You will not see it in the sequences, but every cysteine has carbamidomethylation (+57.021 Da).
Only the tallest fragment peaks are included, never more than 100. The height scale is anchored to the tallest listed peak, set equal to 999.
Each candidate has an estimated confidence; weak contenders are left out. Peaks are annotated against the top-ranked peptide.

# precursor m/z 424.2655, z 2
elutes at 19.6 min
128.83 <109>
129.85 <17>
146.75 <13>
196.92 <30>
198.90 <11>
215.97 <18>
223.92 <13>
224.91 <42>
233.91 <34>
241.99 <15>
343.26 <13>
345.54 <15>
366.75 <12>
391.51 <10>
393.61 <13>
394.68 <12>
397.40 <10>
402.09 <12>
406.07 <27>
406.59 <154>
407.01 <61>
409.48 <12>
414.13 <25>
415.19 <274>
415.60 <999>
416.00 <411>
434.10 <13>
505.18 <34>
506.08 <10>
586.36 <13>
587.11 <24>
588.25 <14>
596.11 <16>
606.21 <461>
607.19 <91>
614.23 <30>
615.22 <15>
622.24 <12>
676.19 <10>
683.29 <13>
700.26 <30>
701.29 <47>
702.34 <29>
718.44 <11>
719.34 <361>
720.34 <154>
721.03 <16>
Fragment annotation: 224.91 b(2)-NH3 | 233.91 y(2) | 414.13 b(4) | 415.60 parent-H2O^2+ | 416.00 parent-NH3^2+ | 505.18 y(5) | 506.08 y(5) iso1 | 606.21 y(6) | 607.19 y(6) iso1 | 614.23 b(6) | 615.22 b(6) iso1 | 719.34 y(7) | 720.34 y(7) iso1
Plausible peptides:
#1 KLTASISK - 99%
Modified residues: none
Formula: C37H70N10O12
Calculated mass: 846.5175 Da
Precursor error: -1.2 ppm
Matched intensity: 71%
Bond coverage: 5 of 7
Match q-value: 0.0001
Observed mass: 846.516 Da

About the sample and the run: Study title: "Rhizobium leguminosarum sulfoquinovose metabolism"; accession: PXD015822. Sample: Rhizobium cf. leguminosarum. Sample conditions: material: whole cell lysate; treatment: sulfoquinovose. Proteins were subjected to digestion with trypsin. Spectra were acquired by CID fragmentation; the instrument was LTQ Orbitrap Elite. Fragments were measured at unit resolution, so match them within 0.5 m/z.